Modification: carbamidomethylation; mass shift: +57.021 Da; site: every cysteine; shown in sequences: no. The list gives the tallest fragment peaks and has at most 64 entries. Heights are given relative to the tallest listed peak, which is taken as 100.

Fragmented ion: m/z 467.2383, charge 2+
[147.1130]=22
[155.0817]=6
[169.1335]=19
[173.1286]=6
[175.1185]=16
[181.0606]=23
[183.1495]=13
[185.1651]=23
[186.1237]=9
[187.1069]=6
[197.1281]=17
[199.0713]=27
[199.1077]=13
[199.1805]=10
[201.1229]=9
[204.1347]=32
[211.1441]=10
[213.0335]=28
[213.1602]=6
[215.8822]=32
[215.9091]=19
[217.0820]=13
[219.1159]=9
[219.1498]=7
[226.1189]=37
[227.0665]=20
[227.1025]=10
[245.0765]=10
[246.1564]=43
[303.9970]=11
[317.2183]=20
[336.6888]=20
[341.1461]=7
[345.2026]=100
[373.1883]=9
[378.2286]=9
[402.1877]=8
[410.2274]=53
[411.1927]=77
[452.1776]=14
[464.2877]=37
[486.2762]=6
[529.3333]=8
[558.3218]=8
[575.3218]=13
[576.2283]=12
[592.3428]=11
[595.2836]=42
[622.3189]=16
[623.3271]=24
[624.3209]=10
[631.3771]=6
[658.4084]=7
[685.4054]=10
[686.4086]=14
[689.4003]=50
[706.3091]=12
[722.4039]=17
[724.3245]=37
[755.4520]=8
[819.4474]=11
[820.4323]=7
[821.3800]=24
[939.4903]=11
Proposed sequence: EDPQFLGK
Confidence: 99%
Modifications: none
Share of listed intensity explained: 32%
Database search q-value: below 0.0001
Protein match: G protein regulated inducer of neurite outgrowth 1 (GPRIN1, F1N748)
Protein positions: 342-349
Species: Bos taurus
Neutral mass: 932.462 Da
Stretches of unproven order: E1-D2
What each peak is:
345.2026  y6++
689.4003  y6+
464.2877  y4+
204.1347  y2+
147.1130  y1+
317.2183  y3+
336.6888  y6-NH3++
227.0665  b2-H2O+
452.1776  b4-H2O+
575.3218  y5-NH3+
217.0820  a2+
592.3428  y5+
245.0765  b2+
373.1883  PQF internal
186.1237  y2-H2O+
341.1461  DPQ internal
187.1069  y2-NH3+

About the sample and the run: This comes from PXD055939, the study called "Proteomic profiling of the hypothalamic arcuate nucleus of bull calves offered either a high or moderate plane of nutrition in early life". This sample is of Bos taurus origin. Experimental condition: material: hypothalamic arcuate nucleus. Proteins were subjected to digestion with trypsin. Spectra were recorded on Q Exactive HF using HCD fragmentation.